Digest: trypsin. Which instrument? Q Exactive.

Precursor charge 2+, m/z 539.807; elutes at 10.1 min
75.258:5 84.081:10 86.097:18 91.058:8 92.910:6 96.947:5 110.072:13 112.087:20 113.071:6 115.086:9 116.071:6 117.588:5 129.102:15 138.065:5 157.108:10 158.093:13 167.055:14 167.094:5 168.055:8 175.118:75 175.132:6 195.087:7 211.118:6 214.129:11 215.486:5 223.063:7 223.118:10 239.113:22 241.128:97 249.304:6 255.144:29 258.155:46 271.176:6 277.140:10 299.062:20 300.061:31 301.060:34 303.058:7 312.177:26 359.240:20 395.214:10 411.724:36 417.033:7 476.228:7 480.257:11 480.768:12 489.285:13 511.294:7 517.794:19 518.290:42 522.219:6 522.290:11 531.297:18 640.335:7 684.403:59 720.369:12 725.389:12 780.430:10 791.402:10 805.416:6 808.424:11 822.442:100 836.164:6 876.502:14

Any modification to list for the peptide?
The answer is no.

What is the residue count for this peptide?
A total of 9 residues.

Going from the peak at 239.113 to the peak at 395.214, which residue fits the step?
Spacing 156.101 -> arginine (R), residue mass 156.101.

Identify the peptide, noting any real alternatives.
THRPVEALR
Confidence: 99%

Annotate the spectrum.
y1 at 175.118, y3 at 359.240, y6 at 684.403, y8++ at 489.285, b2 at 239.113, b3 at 395.214, b6 at 720.369, y1-H2O at 157.108, y1-NH3 at 158.093, y2-NH3 at 271.176, y8-NH3++ at 480.768, a2 at 211.118, parent-NH3++ at 531.297, Imm-L/I at 86.097, Imm-H at 110.072, Imm-R-NH3 at 112.087
Further peaks fit a co-eluting peptide: TRPPSTPAPR [z=2] - b2 at 258.155, b6 at 640.335, y7 at 725.389, b8 at 808.424, y8 at 822.442